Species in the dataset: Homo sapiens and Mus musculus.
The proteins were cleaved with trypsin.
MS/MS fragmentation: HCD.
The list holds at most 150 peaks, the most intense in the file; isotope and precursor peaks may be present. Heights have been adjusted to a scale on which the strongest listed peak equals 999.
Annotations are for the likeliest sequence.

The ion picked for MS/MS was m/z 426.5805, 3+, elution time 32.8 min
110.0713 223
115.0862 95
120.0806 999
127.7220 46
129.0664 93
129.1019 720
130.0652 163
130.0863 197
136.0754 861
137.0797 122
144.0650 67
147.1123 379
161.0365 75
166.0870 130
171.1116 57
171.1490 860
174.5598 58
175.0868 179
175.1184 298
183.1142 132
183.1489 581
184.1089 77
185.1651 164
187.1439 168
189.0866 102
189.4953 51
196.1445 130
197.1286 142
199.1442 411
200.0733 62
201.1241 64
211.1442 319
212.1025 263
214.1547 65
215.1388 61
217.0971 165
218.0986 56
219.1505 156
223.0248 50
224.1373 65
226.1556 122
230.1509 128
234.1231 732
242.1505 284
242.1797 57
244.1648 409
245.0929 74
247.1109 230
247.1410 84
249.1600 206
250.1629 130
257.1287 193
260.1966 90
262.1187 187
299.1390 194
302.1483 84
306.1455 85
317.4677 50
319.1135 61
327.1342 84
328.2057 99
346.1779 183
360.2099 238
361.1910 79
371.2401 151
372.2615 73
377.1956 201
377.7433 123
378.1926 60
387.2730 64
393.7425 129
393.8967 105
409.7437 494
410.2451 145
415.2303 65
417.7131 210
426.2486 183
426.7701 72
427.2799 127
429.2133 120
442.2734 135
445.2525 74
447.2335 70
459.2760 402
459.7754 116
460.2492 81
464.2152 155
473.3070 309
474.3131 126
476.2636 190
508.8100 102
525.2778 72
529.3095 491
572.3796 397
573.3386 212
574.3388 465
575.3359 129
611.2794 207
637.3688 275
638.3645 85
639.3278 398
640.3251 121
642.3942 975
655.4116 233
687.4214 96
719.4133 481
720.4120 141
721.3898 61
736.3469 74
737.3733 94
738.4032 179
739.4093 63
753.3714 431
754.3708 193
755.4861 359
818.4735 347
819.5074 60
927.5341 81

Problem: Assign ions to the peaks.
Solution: y1 +K 147.1123 | y2 +P 244.1648 | y3 +K 372.2615 | y4 +T 473.3070 | y5 +V 572.3796 | y6 +M(+15.99) 719.4133 | y6++ 360.2099 | y7 +V 818.4735 | y7++ 409.7437 | y8++ +V 459.2760 | y9++ +V 508.8100 | b2 +NF 262.1187 | b3 +V 361.1910 | b4 +V 460.2492 | y1-H2O 129.1019 | y1-NH3 130.0863 | y2-H2O 226.1556 | y6-CH4SO 655.4116 | y7-CH4SO++ 377.7433 | y8-CH4SO++ 427.2799 | y10-H2O++ 573.3386 | b2-NH3 245.0929 | a2 234.1231 | int VVM(+15.99) 346.1779 | immonium F 120.0806 | y7++ 13C 410.2451 | y8++ 13C 459.7754 | y4 13C 474.3131 | y6 13C 720.4120

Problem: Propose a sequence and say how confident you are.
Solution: NFVVVM(+15.99)VTKPK
Est. probability: 99%

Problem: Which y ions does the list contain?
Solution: y1, y2, y3, y4, y5, y6, y7, y8 and y9.

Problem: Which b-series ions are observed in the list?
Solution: b2, b3 and b4.

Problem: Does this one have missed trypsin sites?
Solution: No missed sites.

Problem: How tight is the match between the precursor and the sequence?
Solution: The m/z should be 426.5811 in theory, so the error is -1.3 ppm.